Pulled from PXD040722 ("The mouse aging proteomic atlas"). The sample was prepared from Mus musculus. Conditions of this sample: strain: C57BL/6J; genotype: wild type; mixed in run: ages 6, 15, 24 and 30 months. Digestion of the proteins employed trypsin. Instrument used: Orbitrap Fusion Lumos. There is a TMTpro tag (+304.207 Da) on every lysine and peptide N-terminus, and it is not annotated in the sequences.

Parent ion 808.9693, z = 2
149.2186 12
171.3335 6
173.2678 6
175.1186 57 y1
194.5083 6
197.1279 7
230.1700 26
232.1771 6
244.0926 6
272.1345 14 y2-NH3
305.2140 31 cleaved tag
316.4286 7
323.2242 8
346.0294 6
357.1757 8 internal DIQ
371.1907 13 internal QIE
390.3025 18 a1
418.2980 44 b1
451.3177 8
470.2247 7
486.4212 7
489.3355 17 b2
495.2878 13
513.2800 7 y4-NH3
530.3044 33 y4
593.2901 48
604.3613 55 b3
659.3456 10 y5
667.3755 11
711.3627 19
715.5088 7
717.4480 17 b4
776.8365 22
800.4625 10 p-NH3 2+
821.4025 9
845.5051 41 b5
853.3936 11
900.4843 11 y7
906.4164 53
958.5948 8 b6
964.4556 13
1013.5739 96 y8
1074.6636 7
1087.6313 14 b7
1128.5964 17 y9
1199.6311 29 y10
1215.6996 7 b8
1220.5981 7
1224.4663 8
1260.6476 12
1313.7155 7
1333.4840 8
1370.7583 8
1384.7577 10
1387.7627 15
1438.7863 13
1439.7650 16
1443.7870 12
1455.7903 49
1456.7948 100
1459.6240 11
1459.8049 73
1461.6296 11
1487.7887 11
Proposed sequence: LADIQIEQLNR
Posterior probability: 0.99
Lower-ranked matches: none in contention
Modified residues: only the fixed ones
Formula: C64[13C]7H122N18[15N]2O22
Calculated mass: 1615.9218 Da
Explained intensity: 44%
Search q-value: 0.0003
From protein: Prefoldin subunit 1 (Pfdn1, Q9CWM4)
Location: 29-39
Species: Mus musculus
Order not shown by the fragments: L9-N10